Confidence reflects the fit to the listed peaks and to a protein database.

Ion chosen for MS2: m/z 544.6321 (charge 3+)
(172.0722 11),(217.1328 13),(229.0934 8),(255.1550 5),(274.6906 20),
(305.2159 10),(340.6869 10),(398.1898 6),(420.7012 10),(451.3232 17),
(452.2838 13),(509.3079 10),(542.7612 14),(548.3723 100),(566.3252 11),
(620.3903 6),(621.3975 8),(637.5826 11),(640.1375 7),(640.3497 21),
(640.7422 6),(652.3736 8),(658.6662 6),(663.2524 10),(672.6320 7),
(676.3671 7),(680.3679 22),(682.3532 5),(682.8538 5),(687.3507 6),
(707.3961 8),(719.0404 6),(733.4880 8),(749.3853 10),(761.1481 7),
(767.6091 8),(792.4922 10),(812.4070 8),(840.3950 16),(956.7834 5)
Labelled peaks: y1 = 451.3232 | y2 = 548.3723 | y2++ = 274.6906 | y4 = 792.4922 | b1 = 452.2838 | b2 = 509.3079 | b3 = 566.3252 | b4 = 680.3679 | b5 = 840.3950 | a4 = 652.3736 | a5 = 812.4070 | int(GN) = 172.0722 | int(GGN) = 229.0934 | tag ion = 305.2159
Suggested sequence: [+304.2071]-FGGNC[+57.0215]PFPK[+304.2071]
Assignment confidence: 0.99
Mods: a TMTpro tag on the N-terminus, carbamidomethylation on C5 and a TMTpro tag on K9
Theoretical neutral mass: 1630.8787 Da
Mass error: -2.6 ppm
Share of listed intensity explained: 55%
Bond coverage: 7 of 8
Source protein: Uncharacterized protein KIAA1671 (KIAA1671, Q9BY89)
Protein's organism: Homo sapiens
Order not fixed by the main ion series: P6-F7

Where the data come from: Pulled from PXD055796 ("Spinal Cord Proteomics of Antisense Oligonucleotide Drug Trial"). The sample is from Homo sapiens. The sample: run type: fraction series; material: spinal cord tissue; extract: high-pH reversed-phase peptide fraction; fraction: 23. Protease: trypsin. MS instrument: Orbitrap Astral | fragmentation: HCD.